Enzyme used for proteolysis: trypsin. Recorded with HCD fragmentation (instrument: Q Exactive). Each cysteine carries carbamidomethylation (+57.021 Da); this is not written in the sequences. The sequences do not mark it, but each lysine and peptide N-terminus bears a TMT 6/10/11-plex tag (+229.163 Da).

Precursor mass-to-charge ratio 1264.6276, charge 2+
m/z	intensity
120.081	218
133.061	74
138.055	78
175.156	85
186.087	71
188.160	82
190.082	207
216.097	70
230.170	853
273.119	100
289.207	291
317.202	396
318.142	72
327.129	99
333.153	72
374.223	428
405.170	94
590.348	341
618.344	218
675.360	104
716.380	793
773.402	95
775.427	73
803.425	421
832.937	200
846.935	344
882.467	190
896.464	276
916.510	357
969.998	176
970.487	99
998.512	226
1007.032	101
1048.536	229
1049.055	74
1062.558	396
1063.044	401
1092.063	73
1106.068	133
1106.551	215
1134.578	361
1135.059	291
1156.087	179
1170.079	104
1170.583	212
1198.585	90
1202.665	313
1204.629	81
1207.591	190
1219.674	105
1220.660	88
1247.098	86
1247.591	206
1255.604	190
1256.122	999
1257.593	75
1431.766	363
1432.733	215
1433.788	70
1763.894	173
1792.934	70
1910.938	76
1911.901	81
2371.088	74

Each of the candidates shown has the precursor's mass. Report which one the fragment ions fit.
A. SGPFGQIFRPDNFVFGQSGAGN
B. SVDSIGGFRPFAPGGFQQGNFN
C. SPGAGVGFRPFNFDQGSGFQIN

Option A: SGPFGQIFRPDNFVFGQSGAGN. Matched b and y ion counts: 25 for A, 5 for B and 4 for C.

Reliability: confident
Peaks accounted for: y(1)+ at 133.06, y(2)+ at 190.08, y(4)+ at 318.14, y(5)+ at 405.17, y(18)+ at 1910.94, y(21)++ at 1106.55, b(1)+ at 317.20, b(2)+ at 374.22, b(4)+ at 618.34, b(5)+ at 675.36, b(6)+ at 803.43, b(7)+ at 916.51, b(9)+ at 1219.67, b(11)+ at 1431.77, b(11)++ at 716.38, b(12)++ at 773.40, b(13)++ at 846.94, b(14)++ at 896.46, b(15)++ at 970.00, b(16)++ at 998.51, b(17)++ at 1062.56, b(18)++ at 1106.07, b(19)++ at 1134.58, b(20)++ at 1170.08, b(21)++ at 1198.59, b(9)-NH3+ at 1202.67, a(1)+ at 289.21, a(4)+ at 590.35, a(6)+ at 775.43, parent-H2O++ at 1255.60, parent-NH3++ at 1256.12, GQ internal at 186.09, QS internal at 216.10, GQS internal at 273.12, PDN internal at 327.13, FGQ internal at 333.15, immonium F at 120.08, cleaved tag at 230.17, b(20)++ isotope at 1170.58